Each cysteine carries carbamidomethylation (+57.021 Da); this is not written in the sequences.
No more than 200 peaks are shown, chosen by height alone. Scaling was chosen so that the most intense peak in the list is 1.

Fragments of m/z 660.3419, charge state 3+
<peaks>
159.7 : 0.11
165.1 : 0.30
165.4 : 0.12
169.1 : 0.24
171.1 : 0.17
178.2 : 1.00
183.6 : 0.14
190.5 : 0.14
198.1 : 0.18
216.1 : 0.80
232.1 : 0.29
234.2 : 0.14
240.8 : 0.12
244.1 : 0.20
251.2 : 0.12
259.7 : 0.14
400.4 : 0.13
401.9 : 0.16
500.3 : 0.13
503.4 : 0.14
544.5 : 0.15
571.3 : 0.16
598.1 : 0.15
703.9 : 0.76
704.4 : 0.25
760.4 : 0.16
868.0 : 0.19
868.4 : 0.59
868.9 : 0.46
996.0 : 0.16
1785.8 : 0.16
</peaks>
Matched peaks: -
Possible peptides: unidentified
Measured neutral mass: 1978.004 Da

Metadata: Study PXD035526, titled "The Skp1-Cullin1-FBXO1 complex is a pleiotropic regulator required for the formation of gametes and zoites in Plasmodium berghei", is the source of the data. The sample analysed here came from Plasmodium berghei anka. Experimental condition: strain: ANKA; extract: anti-HA co-immunoprecipitation. Fragment masses are of low resolution, good to about 0.5 m/z.